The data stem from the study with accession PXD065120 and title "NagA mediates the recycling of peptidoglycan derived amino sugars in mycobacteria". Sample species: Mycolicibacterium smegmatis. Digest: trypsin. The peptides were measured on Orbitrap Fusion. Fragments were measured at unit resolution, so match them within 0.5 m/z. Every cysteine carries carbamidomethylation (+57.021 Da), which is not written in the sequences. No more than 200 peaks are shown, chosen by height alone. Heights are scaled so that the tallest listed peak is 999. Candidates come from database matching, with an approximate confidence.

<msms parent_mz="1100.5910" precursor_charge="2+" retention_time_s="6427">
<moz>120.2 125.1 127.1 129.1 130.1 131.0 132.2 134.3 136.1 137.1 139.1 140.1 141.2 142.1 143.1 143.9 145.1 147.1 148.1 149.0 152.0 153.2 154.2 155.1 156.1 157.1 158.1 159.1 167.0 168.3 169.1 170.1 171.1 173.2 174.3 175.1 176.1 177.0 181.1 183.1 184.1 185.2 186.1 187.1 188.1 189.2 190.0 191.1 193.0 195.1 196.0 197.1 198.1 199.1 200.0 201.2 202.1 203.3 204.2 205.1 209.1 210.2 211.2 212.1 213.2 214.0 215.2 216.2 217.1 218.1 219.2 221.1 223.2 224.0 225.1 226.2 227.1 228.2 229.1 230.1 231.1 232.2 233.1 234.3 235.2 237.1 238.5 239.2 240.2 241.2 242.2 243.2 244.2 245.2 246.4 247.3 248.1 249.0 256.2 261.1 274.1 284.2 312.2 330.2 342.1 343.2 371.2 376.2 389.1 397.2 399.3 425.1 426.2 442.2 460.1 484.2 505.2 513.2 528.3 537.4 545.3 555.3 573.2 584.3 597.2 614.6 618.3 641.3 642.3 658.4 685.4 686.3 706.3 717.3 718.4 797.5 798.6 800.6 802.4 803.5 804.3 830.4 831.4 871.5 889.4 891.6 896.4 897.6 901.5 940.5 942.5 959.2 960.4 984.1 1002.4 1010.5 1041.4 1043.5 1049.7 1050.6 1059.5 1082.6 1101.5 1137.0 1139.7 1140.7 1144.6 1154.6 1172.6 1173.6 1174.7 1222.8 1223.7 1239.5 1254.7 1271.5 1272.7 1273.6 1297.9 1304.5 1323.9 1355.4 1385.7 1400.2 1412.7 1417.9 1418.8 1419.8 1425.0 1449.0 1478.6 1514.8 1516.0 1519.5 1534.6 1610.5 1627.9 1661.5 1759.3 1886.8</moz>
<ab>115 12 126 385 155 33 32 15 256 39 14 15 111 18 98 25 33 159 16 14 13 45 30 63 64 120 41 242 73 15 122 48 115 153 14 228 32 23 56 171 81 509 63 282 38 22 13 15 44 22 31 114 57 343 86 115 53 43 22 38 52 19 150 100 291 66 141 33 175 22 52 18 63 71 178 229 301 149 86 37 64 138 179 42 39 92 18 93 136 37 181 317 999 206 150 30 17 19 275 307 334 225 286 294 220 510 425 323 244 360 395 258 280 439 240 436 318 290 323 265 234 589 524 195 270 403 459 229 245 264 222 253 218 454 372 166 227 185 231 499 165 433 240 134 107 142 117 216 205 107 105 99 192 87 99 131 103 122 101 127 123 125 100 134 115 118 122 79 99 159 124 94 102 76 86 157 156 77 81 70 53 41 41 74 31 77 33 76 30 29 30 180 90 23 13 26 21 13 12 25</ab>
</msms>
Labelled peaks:
ion	m/z
y1 +K	147.1
y2 +P	244.2
y3 +V	343.2
y5 +GL	513.2
y6 +T	614.6
y7 +A	685.4
y8 +I	798.6
y9 +V	897.6
y11 +EL	1139.7
y12 +D	1254.7
y13 +Y	1417.9
y14 +P	1514.8
y15 +L	1627.9
b2 +LA	185.2
b6	573.2
b7 +L	686.3
y1-H2O	129.1
y2-H2O	226.2
y2-NH3	227.1
b2-H2O	167.0
b5-H2O	426.2
b6-H2O	555.3
b10-H2O	1043.5
b11-H2O	1172.6
b13-NH3	1385.7
a2	157.1
a6	545.3
a7	658.4
immonium Y	136.1
y13 M+1	1418.8
y14 M+1	1516.0
Top hit: LADGSELPYDELVIATGLVPK [99%]
Bonds covered: 14 of 20; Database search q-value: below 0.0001; Protein: FAD-dependent pyridine nucleotide-disulfide oxidoreductase (MSMEI_1381, I7G5J6)